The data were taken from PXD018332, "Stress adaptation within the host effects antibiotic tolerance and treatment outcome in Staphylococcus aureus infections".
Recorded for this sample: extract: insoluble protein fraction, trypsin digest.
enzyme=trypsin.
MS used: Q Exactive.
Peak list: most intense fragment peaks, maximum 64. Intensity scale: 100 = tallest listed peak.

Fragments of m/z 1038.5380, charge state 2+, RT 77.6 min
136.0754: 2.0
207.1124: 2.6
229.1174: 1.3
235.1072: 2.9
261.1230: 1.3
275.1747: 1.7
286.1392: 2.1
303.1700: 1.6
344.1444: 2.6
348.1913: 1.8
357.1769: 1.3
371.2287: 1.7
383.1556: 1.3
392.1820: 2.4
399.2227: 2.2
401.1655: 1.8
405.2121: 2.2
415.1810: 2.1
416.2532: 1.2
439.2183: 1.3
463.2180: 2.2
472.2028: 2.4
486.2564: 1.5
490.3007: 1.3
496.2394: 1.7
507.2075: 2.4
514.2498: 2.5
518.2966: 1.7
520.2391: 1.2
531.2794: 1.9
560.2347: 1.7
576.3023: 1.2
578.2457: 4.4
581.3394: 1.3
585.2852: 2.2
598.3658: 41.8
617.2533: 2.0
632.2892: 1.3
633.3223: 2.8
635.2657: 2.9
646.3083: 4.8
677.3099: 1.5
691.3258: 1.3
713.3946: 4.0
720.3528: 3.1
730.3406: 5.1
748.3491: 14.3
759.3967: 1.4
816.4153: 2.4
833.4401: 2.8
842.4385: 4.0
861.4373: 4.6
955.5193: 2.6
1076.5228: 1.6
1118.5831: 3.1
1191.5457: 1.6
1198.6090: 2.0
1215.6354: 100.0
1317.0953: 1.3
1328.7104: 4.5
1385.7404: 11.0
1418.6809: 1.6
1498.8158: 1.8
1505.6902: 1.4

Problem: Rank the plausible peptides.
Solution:
* AYLDDLGIPYIEDPNLVR	0.99

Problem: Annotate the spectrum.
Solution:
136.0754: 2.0 imm(Y)
207.1124: 2.6 a2
229.1174: 1.3 int LD
235.1072: 2.9 b2
261.1230: 1.3 int PY
275.1747: 1.7 none
286.1392: 2.1 int DLG
303.1700: 1.6 none
344.1444: 2.6 int LDD
348.1913: 1.8 b3
357.1769: 1.3 none
371.2287: 1.7 none
383.1556: 1.3 none
392.1820: 2.4 int YLD
399.2227: 2.2 int DLGI
401.1655: 1.8 int DDLG
405.2121: 2.2 none
415.1810: 2.1 none
416.2532: 1.2 none
439.2183: 1.3 none
463.2180: 2.2 b4
472.2028: 2.4 none
486.2564: 1.5 none
490.3007: 1.3 none
496.2394: 1.7 none
507.2075: 2.4 int YLDD
514.2498: 2.5 none
518.2966: 1.7 none
520.2391: 1.2 none
531.2794: 1.9 none
560.2347: 1.7 b5-H2O
576.3023: 1.2 none
578.2457: 4.4 b5
581.3394: 1.3 y5-NH3
585.2852: 2.2 none
598.3658: 41.8 y5
617.2533: 2.0 none
632.2892: 1.3 none
633.3223: 2.8 none
635.2657: 2.9 none
646.3083: 4.8 none
677.3099: 1.5 none
691.3258: 1.3 b6
713.3946: 4.0 y6
720.3528: 3.1 a7
730.3406: 5.1 b7-H2O
748.3491: 14.3 b7
759.3967: 1.4 none
816.4153: 2.4 none
833.4401: 2.8 a8
842.4385: 4.0 y7
861.4373: 4.6 b8
955.5193: 2.6 y8
1076.5228: 1.6 none
1118.5831: 3.1 y9
1191.5457: 1.6 none
1198.6090: 2.0 y10-NH3
1215.6354: 100.0 y10
1317.0953: 1.3 none
1328.7104: 4.5 y11
1385.7404: 11.0 y12
1418.6809: 1.6 none
1498.8158: 1.8 y13
1505.6902: 1.4 none

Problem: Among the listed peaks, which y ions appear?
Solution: y5, y6, y7, y8, y9, y10, y11, y12 and y13.

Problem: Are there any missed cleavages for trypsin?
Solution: None were missed.

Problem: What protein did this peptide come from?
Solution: Histidine--tRNA ligase (hisS, P60911), residues 240 to 257 (not unique: other genes encoding it, 1).